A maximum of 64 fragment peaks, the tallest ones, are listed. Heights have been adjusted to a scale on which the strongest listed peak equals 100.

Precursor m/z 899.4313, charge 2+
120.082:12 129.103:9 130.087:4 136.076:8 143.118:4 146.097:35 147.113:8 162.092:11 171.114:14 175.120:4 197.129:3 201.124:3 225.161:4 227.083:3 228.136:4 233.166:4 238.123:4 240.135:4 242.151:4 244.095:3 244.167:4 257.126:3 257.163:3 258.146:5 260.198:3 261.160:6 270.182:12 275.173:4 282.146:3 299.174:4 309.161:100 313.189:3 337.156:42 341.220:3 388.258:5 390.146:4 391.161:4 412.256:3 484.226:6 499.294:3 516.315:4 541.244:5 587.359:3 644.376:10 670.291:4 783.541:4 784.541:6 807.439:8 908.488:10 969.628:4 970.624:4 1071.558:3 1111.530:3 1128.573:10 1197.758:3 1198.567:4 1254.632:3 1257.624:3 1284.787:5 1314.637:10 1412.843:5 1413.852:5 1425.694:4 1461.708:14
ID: [Delta:H(2)C(2)]-YFFGEGYTYGAQLQK (0.85)
Modifications: an acetaldehyde adduct on the N-terminus
Calculated monoisotopic mass: 1796.8410 Da
Matched intensity: 64%
Backbone bonds with an ion: 13 of 14
Protein's organism: Homo sapiens
Order not fixed by the main ion series: Y1-F2
Peak annotations: 309.16 is a2+; 337.16 is b2+; 1461.71 is y13+; 120.08 is immonium F; 162.09 is a1+; 1314.64 is y12+; 644.38 is y6+; 1128.57 is y10+; 908.49 is y8+; 129.10 is y1-H2O+; 807.44 is y7+; 136.08 is immonium Y; 147.11 is y1+; 484.23 is b3+; 541.24 is b4+; 388.26 is y3+; 258.15 is y2-NH3+; 391.16 is internal-FGEG; 516.32 is y4+; 275.17 is y2+; 242.15 is internal-QL; 670.29 is b5+; 130.09 is y1-NH3+; 257.16 is y2-H2O+; 244.10 is internal-GEG; 1257.62 is y11+; 257.13 is internal-GAQ; 499.29 is y4-NH3+; 587.36 is y5+; 1071.56 is y9+; 313.19 is internal-AQL

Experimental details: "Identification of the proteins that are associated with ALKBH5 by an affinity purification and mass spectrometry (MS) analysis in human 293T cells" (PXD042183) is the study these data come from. The sample was sourced from Homo sapiens. Experimental condition: strain: HEK293T; material: nuclear extract; genotype: overexpression of HA-tagged ALKBH5; treatment: anti-HA affinity purification (bait HA-ALKBH5); medium: DMEM with 10% fetal bovine serum; extract: anti-HA immunoprecipitate, in-gel. Digest: trypsin. Spectra were recorded on Q Exactive using HCD fragmentation.